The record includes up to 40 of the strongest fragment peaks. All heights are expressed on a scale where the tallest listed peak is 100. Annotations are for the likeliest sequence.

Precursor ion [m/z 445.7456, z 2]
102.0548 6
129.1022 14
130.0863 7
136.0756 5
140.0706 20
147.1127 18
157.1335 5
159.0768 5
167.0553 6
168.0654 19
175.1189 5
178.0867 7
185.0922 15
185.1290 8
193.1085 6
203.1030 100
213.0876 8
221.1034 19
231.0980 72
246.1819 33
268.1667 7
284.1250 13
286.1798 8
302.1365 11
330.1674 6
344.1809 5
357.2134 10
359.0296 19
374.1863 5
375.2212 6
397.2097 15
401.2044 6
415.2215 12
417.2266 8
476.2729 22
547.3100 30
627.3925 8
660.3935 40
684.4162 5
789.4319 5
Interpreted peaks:
  147.1127 y_1 +K
  246.1819 y_2 +V
  375.2212 y_3 +E
  476.2729 y_4 +T
  547.3100 y_5 +A
  660.3935 y_6 +L
  789.4319 y_7 +E
  231.0980 b_2 +TE
  344.1809 b_3 +L
  415.2215 b_4 +A
  129.1022 y_1-H2O
  130.0863 y_1-NH3
  357.2134 y_3-H2O
  213.0876 b_2-H2O
  397.2097 b_4-H2O
  203.1030 a_2
  157.1335 int. LA-CO
  185.1290 int. LA
  284.1250 int. ATE-H2O
  302.1365 int. ATE
  330.1674 int. TEV
  401.2044 int. ATEV
  102.0548 imm E
Peptide candidates:
#1 TELATEVK (99%)
Modified residues: none
Monoisotopic mass: 889.4757 Da
Mass error: +1.1 ppm
Matched intensity: 73%
Bond coverage: 7 of 7
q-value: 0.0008
Protein: Alcohol dehydrogenase, iron-dependent (HMPREF0397_0443, D5RB58)
Position in protein: 18-25
Protein's organism: Fusobacterium nucleatum
Neutral mass: 889.477 Da
Residues the ladder does not order: none

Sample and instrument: The biological source of the sample is Fusobacterium nucleatum subsp. nucleatum ATCC 23726. Recorded for this sample: strain: ATCC 23726. Peptides were generated by digestion with trypsin. Instrument: Orbitrap Fusion; fragmentation: HCD.